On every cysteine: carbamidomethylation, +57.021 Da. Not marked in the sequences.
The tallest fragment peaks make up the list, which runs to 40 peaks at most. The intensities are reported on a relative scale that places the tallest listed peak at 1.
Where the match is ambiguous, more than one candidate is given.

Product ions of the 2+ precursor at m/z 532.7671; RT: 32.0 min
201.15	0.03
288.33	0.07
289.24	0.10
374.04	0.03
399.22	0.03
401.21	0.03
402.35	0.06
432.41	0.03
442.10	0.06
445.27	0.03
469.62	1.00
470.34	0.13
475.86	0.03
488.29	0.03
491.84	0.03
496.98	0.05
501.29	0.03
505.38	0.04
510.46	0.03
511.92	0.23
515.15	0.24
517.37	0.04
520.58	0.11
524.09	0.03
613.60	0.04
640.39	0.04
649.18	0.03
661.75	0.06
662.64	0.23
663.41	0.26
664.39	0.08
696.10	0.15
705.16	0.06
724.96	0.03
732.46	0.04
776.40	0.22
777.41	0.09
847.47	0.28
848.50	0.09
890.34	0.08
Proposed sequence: GCAIDM(+15.99)LLR (99%)
Mods: oxidation on M6
Mass error: +4.0 ppm
Protein: Glyceraldehyde-3-phosphate dehydrogenase, putative (Tb09.211.1370, Q38E18)
Location: 254-262
Organism: Trypanosoma brucei
Measured neutral mass: 1063.520 Da
Residues whose order the peaks leave open: G1-C2
Interpreted peaks: 288.33 y2 +LR, 401.21 y3 +L, 663.41 y5 +DM(+15.99), 776.40 y6 +I, 847.47 y7 +A, 289.24 b3 +GCA, 402.35 b4 +I, 517.37 b5 +D, 890.34 b8 +M(+15.99)LL, 848.50 y7 13C

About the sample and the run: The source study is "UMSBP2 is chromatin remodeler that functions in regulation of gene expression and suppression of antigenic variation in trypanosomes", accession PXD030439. Origin (species): Trypanosoma brucei. Cell lysate passed over TbUMSBP2 affinity column; high-salt eluates separated by SDS-PAGE, bands excised and trypsin-digested; peptides analysed by LC-MS/MS on LTQ Orbitrap. The sample: material: cell lysate; treatment: affinity pull-down with TbUMSBP2 bait; extract: high-salt eluate, SDS-PAGE gel band, tryptic digest. Digest: trypsin. Precursors were fragmented using CID; instrument: LTQ Orbitrap. MS2 resolution: low (0.5 m/z tolerance).